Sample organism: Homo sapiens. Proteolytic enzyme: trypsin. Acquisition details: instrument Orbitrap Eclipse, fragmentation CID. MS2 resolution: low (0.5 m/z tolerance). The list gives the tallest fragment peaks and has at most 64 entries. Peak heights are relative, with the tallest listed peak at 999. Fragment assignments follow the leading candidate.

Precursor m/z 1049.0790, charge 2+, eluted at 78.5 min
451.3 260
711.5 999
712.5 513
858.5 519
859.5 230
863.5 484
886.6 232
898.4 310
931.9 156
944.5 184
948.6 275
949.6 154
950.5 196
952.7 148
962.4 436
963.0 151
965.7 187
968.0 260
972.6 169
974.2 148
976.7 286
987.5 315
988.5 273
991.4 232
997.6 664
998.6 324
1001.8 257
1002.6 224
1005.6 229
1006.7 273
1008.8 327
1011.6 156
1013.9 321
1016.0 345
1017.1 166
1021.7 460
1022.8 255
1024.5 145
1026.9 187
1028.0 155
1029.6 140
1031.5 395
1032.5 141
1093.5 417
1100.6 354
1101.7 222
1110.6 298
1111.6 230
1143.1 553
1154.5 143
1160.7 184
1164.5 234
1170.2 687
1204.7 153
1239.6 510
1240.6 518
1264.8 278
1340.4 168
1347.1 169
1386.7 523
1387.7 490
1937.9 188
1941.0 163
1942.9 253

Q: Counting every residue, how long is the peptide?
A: Number of residues: 13.

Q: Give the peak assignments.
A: 711.5 = y_3 +PYK[TMTpro], 858.5 = y_4 +F, 987.5 = y_5 +E, 1100.6 = y_6 +I, 898.4 = b_6, 997.6 = b_7 +V, 1110.6 = b_8 +I, 1239.6 = b_9 +E, 1386.7 = b_10 +F, 451.3 = y_1 or a_2, 712.5 = y_3 isotope, 859.5 = y_4 isotope, 998.6 = b_7 isotope, 1101.7 = y_6 isotope, 1111.6 = b_8 isotope, 1387.7 = b_10 isotope

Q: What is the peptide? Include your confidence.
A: [TMTpro]-SSASFNVIEFPYK[TMTpro] (secure, 99%)

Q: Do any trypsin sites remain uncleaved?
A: Missed cleavages: none.